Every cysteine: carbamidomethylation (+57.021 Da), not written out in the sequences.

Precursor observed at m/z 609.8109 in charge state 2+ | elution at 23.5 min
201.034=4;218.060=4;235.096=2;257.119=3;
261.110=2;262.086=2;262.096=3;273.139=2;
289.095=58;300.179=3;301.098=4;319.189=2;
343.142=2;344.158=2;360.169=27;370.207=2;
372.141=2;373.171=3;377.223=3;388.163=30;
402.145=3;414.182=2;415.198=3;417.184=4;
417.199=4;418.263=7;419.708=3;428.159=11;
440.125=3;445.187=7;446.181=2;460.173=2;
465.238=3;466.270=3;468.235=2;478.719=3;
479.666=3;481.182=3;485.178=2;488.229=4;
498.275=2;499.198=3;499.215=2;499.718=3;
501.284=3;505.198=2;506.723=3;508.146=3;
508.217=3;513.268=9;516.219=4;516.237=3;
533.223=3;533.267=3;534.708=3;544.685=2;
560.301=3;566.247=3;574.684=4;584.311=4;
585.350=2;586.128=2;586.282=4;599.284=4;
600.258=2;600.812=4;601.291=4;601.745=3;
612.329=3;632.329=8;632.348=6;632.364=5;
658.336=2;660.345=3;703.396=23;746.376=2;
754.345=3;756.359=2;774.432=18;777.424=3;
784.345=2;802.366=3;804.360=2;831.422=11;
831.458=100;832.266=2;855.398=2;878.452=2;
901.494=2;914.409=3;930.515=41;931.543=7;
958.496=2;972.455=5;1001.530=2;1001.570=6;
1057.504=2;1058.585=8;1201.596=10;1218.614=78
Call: CGAVGAAVDVATK
Assignment confidence: 99%
Formula: C50H87N15O18S
Precursor error: -0.1 ppm
Bond coverage: 8 of 12
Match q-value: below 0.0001
Species: Caulobacter vibrioides
Neutral mass: 1217.607 Da
Residues whose order the peaks leave open: V8-D9, V10-K13
Explained peaks: 218.060 b2 | 289.095 b3 | 360.169 a4 | 388.163 b4 | 418.263 y4 | 445.187 b5 | 488.229 a6 | 501.284 y11++ | 516.219 b6 | 600.812 prec-H2O++ | 601.291 prec-NH3++ | 632.364 y6 | 703.396 y7 | 774.432 y8 | 831.458 y9 | 930.515 y10 | 1001.570 y11 | 1058.585 y12 | 1218.614 prec

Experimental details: In terms of species, the sample is from Caulobacter vibrioides NA1000. Sample conditions: strain: NA1000; medium: PYE. Digest: trypsin. Mass spectrometer used: timsTOF Pro.